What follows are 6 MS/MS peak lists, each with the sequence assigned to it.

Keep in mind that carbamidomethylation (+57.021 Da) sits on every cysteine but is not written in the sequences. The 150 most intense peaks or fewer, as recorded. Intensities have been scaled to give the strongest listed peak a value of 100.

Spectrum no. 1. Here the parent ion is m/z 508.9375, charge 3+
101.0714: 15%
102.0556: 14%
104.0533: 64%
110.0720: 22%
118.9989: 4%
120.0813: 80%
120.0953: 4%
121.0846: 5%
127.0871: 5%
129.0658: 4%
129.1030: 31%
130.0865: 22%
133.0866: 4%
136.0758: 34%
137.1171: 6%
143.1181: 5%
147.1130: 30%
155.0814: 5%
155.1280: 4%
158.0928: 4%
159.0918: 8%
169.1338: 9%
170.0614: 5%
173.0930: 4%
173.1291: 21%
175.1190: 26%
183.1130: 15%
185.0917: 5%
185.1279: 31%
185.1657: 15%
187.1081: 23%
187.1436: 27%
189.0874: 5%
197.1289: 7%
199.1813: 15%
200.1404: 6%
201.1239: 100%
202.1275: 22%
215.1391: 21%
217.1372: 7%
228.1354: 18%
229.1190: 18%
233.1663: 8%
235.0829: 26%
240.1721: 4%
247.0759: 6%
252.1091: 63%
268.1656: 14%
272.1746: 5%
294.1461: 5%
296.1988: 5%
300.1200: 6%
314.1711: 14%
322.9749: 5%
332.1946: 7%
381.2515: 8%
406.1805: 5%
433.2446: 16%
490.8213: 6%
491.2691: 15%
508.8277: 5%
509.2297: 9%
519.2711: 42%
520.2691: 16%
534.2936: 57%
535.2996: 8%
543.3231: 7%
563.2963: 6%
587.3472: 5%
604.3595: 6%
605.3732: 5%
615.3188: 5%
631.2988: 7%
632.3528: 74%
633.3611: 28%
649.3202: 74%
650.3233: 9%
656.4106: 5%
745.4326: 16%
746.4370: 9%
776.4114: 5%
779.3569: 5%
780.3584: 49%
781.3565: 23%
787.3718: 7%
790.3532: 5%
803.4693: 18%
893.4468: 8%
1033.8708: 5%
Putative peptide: NHPGLLLMDTTFR[+10.0083]
Conf.: high
Not ruled out: none in contention
Calculated monoisotopic mass: 1523.7794 Da
Intensity explained: 51%
Cleavages seen: 10 of 12
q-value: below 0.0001
Protein match: Pyruvate carboxylase, mitochondrial (PC, P11498)
Ion assignments: imm(M) = 104.0533; imm(H) = 110.0720; imm(F) = 120.0813; imm(F) 13C = 121.0846; PG-CO internal = 127.0871; PG internal = 155.0814; y1 = 185.1279; b2-NH3 = 235.0829; MD internal = 247.0759; b2 = 252.1091; PGL internal = 268.1656; y2 = 332.1946; PGLL internal = 381.2515; b4 = 406.1805; y3 = 433.2446; b5 = 519.2711; y4 = 534.2936; y4 13C = 535.2996; a6 = 604.3595; b6-NH3 = 615.3188; y5-H2O = 631.2988; b6 = 632.3528; b6 13C = 633.3611; y5 = 649.3202; y5 13C = 650.3233; b7 = 745.4326; b7 13C = 746.4370; y6 = 780.3584; y6 13C = 781.3565; y7 = 893.4468

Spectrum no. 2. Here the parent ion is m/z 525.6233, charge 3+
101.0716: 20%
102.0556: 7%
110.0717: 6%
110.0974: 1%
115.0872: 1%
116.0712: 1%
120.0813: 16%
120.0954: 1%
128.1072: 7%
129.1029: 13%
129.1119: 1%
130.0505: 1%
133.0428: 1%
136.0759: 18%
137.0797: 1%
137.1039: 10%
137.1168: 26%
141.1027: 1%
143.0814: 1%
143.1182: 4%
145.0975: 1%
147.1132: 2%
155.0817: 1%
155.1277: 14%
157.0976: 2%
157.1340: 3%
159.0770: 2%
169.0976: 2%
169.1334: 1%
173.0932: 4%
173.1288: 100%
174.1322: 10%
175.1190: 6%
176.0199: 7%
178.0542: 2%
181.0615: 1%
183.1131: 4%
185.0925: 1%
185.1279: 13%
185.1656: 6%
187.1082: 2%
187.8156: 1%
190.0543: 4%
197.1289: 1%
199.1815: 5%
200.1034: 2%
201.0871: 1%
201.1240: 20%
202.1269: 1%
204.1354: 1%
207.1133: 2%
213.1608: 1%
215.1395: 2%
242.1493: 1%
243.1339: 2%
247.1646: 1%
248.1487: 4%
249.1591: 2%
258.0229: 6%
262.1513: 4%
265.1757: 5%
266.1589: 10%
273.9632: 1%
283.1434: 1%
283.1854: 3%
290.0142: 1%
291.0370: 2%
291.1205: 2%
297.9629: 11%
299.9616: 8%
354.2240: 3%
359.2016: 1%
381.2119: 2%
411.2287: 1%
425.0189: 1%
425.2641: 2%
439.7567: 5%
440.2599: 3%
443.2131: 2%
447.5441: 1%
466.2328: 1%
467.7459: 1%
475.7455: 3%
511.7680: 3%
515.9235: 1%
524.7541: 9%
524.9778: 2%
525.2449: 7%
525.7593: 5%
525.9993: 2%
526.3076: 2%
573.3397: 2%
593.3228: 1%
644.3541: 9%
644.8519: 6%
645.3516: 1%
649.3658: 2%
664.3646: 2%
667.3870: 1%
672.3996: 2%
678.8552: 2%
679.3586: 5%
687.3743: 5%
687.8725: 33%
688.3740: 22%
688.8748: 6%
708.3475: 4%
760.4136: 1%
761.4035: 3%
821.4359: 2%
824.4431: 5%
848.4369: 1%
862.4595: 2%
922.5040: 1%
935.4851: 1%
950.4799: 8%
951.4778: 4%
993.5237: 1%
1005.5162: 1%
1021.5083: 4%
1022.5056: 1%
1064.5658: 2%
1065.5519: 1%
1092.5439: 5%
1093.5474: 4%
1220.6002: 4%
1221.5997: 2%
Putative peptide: TVSPDR[+10.0083]LELEAAQK[+8.0142]
Conf.: high
Not ruled out: none in contention
Calculated monoisotopic mass: 1573.8431 Da
Intensity explained: 49%
Cleavages seen: 7 of 13
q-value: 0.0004
Protein match: Importin subunit beta-1 (KPNB1, Q14974)
Ion assignments: imm(Q) = 101.0716; imm(E) = 102.0556; y1-H2O = 137.1168; y1 = 155.1277; a2 = 173.1288; a2 13C = 174.1322; b2-H2O = 183.1131; b2 = 201.1240; b2 13C = 202.1269; y2-H2O = 265.1757; y2-NH3 = 266.1589; y2 = 283.1854; y3 = 354.2240; b7-H2O²⁺ = 381.2119; y4 = 425.2641; ELEA internal = 443.2131; SPDR[+10.0083] internal = 466.2328; y11²⁺ = 644.3541; y11²⁺ 13C = 644.8519; y11²⁺ 13C2 = 645.3516; y6 = 667.3870; y12-NH3²⁺ = 679.3586; y12²⁺ = 687.8725; y12²⁺ 13C = 688.3740; y12²⁺ 13C2 = 688.8748

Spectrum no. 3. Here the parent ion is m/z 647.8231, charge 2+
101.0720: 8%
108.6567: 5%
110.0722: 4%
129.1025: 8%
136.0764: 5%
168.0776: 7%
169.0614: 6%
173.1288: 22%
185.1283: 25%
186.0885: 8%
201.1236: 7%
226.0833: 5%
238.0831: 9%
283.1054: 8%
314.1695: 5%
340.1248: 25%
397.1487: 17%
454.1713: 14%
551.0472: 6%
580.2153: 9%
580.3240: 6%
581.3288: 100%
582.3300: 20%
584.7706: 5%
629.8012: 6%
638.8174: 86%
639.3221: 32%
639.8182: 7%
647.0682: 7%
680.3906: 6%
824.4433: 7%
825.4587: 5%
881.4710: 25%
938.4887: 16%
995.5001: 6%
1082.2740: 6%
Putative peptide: QGGGGGGGSVPGIER[+10.0083]
Conf.: high
Not ruled out: none in contention
Calculated monoisotopic mass: 1293.6301 Da
Intensity explained: 80%
Cleavages seen: 9 of 14
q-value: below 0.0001
Protein match: Heterogeneous nuclear ribonucleoprotein M (HNRNPM, P52272)
Ion assignments: a1 = 101.0720; b2-H2O = 168.0776; b2-NH3 = 169.0614; y1 = 185.1283; b2 = 186.0885; b3-NH3 = 226.0833; b4-NH3 = 283.1054; y2 = 314.1695; b5-NH3 = 340.1248; b6-NH3 = 397.1487; b7-NH3 = 454.1713; y5 = 581.3288; y5 13C = 582.3300; parent-H2O²⁺ = 638.8174; parent-H2O²⁺ 13C = 639.3221; parent-H2O²⁺ 13C2 = 639.8182; y6 = 680.3906; y8 = 824.4433; y9 = 881.4710; y10 = 938.4887; y11 = 995.5001

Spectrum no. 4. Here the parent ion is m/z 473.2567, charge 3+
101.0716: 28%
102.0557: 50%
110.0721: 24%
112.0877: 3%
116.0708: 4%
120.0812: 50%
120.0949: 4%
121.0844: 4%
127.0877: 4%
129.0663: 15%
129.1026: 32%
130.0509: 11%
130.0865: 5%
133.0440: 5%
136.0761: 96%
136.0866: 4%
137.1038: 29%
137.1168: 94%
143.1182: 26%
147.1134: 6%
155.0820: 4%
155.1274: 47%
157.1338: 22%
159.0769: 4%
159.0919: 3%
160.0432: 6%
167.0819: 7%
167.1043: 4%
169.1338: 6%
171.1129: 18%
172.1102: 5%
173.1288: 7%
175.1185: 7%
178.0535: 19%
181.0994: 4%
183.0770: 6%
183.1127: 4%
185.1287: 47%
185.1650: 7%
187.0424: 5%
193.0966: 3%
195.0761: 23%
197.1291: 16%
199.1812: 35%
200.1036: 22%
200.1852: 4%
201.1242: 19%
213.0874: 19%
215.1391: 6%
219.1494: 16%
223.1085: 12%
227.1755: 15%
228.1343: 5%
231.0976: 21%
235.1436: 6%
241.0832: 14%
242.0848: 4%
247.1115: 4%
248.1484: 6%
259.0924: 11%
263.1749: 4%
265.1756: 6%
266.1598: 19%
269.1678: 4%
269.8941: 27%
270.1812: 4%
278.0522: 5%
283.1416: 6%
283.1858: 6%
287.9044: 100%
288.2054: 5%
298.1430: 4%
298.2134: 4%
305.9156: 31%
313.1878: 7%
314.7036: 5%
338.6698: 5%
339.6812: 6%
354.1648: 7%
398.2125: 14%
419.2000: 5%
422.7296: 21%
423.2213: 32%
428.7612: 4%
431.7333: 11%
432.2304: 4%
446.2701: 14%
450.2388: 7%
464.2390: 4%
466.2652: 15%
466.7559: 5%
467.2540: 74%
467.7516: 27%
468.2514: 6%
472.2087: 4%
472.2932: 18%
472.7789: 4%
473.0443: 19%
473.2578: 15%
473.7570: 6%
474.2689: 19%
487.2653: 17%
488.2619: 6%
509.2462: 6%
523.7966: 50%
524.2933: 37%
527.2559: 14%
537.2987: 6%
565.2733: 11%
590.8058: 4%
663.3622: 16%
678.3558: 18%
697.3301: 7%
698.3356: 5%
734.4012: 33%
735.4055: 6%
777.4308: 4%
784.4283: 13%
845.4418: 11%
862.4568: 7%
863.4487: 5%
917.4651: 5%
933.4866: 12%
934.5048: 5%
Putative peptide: EEILAQAK[+8.0142]ENEK[+8.0142]
Conf.: high
Not ruled out: none in contention
Calculated monoisotopic mass: 1416.7431 Da
Intensity explained: 37%
Cleavages seen: 9 of 11
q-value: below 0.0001
Protein match: Myosin-9 (MYH9, P35579)
Ion assignments: imm(Q) = 101.0716; a1 = 102.0557; y1-H2O = 137.1168; y1 = 155.1274; a2 = 231.0976; b2-H2O = 241.0832; b2-H2O 13C = 242.0848; b2 = 259.0924; y2-H2O = 266.1598; ILA internal = 298.2134; LAQ internal = 313.1878; b3-H2O = 354.1648; y3 = 398.2125; y7-H2O²⁺ = 422.7296; y7-NH3²⁺ = 423.2213; y7²⁺ = 431.7333; y8²⁺ = 467.2540; y8²⁺ 13C = 467.7516; y8²⁺ 13C2 = 468.2514; parent³⁺ = 473.2578; y4-H2O = 509.2462; y9²⁺ = 523.7966; y9²⁺ 13C = 524.2933; y4 = 527.2559; y5 = 663.3622; y6 = 734.4012; y6 13C = 735.4055; y7-NH3 = 845.4418; y7 = 862.4568; y8 = 933.4866

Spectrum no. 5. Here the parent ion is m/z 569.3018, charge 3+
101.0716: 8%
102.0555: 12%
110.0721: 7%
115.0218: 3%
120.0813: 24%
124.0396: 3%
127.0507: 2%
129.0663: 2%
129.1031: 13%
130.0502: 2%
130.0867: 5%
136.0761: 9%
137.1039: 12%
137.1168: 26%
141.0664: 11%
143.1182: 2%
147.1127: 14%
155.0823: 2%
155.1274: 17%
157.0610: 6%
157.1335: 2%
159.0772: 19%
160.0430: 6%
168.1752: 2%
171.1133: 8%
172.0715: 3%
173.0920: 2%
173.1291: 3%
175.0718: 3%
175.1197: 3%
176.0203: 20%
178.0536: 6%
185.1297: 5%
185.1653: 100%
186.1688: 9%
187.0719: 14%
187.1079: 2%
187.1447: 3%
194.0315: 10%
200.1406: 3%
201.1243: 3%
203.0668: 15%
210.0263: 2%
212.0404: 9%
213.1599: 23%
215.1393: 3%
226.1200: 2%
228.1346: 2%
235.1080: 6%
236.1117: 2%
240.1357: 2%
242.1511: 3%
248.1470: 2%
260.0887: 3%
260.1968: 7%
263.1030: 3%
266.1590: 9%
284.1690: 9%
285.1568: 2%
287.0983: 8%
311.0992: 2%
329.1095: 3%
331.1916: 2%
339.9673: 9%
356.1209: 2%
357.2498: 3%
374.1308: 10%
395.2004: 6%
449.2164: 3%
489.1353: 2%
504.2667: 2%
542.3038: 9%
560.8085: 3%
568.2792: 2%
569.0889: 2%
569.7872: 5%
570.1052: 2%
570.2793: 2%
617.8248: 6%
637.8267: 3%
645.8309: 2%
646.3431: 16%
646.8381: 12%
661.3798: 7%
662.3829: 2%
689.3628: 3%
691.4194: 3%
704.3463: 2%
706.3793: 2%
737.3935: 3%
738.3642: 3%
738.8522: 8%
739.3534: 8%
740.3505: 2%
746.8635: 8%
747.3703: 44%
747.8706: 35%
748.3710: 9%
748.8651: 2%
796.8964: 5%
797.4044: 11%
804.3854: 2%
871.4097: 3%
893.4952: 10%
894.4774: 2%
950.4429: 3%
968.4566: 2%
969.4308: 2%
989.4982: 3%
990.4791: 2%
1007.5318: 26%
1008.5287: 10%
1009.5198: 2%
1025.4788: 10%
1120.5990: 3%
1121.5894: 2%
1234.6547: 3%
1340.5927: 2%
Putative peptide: LVSDGNINSDR[+10.0083]IQEK[+8.0142]
Conf.: high
Not ruled out: none in contention
Calculated monoisotopic mass: 1704.8761 Da
Intensity explained: 51%
Cleavages seen: 10 of 14
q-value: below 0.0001
Protein match: Spectrin beta chain, non-erythrocytic 1 (SPTBN1, Q01082)
Ion assignments: imm(Q) = 101.0716; imm(E) = 102.0555; y1-H2O = 137.1168; y1 = 155.1274; a2 = 185.1653; a2 13C = 186.1688; b2 = 213.1599; SDG internal = 260.0887; y2-H2O = 266.1590; y2 = 284.1690; GNI internal = 285.1568; DGN internal = 287.0983; SDGN internal = 374.1308; y3-NH3 = 395.2004; y8²⁺ = 504.2667; y9²⁺ = 560.8085; y10²⁺ = 617.8248; y11-NH3²⁺ = 637.8267; y11²⁺ = 646.3431; y5 = 691.4194; y13-H2O²⁺ = 738.3642; y13-NH3²⁺ = 738.8522; y13-NH3²⁺ 13C = 739.3534; y13²⁺ = 747.3703; y13²⁺ 13C = 747.8706; y13²⁺ 13C2 = 748.3710; y14²⁺ = 796.8964; y7 = 893.4952; y8-H2O = 989.4982; y8-NH3 = 990.4791; y8 = 1007.5318; y8 13C = 1008.5287; y9 = 1120.5990; y10 = 1234.6547

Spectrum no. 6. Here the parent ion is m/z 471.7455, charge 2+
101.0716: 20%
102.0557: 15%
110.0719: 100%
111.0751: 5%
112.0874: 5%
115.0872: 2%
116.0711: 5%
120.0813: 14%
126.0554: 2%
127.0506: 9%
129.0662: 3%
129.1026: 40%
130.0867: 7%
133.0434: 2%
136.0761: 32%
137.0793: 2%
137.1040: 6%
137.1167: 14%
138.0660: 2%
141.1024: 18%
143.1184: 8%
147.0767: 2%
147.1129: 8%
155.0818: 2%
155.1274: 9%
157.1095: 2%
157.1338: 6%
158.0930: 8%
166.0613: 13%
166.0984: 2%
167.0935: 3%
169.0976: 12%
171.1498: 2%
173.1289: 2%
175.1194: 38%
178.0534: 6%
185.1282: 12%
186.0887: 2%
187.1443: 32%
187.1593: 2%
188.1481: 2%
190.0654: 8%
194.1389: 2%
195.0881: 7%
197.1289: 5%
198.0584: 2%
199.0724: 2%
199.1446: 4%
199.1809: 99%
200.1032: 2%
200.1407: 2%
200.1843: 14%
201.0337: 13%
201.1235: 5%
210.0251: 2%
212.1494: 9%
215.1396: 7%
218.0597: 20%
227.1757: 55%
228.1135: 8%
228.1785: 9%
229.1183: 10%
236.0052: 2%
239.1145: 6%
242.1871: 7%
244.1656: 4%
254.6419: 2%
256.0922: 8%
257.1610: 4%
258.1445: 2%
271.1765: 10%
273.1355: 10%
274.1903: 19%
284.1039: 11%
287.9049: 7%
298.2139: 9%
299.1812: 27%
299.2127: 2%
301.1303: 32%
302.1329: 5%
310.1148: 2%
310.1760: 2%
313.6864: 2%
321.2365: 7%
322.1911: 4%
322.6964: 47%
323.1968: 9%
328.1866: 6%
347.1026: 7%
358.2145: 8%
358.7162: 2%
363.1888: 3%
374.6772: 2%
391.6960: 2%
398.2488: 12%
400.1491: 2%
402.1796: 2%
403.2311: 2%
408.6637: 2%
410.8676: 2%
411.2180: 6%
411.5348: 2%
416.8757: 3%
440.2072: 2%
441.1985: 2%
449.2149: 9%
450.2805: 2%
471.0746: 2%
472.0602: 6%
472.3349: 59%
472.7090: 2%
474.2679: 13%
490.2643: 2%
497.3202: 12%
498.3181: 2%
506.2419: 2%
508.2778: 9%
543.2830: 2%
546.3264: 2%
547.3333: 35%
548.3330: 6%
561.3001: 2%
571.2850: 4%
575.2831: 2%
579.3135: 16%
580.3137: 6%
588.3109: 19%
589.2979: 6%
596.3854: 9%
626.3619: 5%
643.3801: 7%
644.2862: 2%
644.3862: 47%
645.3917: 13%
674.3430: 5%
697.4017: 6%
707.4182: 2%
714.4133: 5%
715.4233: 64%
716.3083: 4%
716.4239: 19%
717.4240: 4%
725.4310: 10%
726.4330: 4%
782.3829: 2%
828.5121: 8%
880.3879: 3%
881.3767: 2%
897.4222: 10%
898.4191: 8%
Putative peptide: GCEVVVSGK[+8.0142]
Conf.: fairly high
Not ruled out: none in contention
Calculated monoisotopic mass: 941.4732 Da
Intensity explained: 11%
Cleavages seen: 7 of 8
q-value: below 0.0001
Protein match: Small ribosomal subunit protein uS3 (RPS3, P23396)
Ion assignments: imm(E) = 102.0557; imm(C(cam)) = 133.0434; y1-H2O = 137.1167; y1 = 155.1274; a2 = 190.0654; y2-H2O = 194.1389; y2 = 212.1494; b2 = 218.0597; y3 = 299.1812; b3 = 347.1026; y4 = 398.2488; y5 = 497.3202; y6 = 596.3854; y7-H2O = 707.4182; y7 = 725.4310; y7 13C = 726.4330

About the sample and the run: The study looks for host proteins near annexin A3 (ANXA3) in hepatitis C virus-infected hepatoma cells, using BioID2 proximity labeling with SILAC quantification. ANXA3-BioID2 or BioID2-only cells, HCV-infected or uninfected, were biotin-labeled. Protease used: trypsin. Spectra were recorded on Q Exactive using HCD fragmentation.